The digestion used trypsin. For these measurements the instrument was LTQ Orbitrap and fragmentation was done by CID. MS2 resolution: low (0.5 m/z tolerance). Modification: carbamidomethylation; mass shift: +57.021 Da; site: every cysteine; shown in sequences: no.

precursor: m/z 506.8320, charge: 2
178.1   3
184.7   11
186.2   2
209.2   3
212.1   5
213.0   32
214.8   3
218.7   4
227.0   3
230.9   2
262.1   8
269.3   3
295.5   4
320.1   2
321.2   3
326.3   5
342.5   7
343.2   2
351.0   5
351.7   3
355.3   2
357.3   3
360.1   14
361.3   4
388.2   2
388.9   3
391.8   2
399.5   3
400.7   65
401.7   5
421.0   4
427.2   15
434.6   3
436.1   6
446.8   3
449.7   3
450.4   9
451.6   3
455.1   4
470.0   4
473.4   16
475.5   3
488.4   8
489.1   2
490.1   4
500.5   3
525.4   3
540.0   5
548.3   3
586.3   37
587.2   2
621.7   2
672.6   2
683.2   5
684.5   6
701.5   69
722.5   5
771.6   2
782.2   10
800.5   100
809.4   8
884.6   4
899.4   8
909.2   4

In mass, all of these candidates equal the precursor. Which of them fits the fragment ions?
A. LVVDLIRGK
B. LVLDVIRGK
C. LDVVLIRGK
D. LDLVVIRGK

Choice A, LVVDLIRGK.

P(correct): 0.99
Fragment ions: b2 = 213.0; y3 = 360.1; y3 isotope = 361.3; y7 2+ = 400.7; b4 = 427.2; y8 2+ = 450.4; y4 = 473.4; y5 = 586.3; y5 isotope = 587.2; y6 = 701.5; y7-H2O = 782.2; y7 = 800.5; b7 = 809.4; y8 = 899.4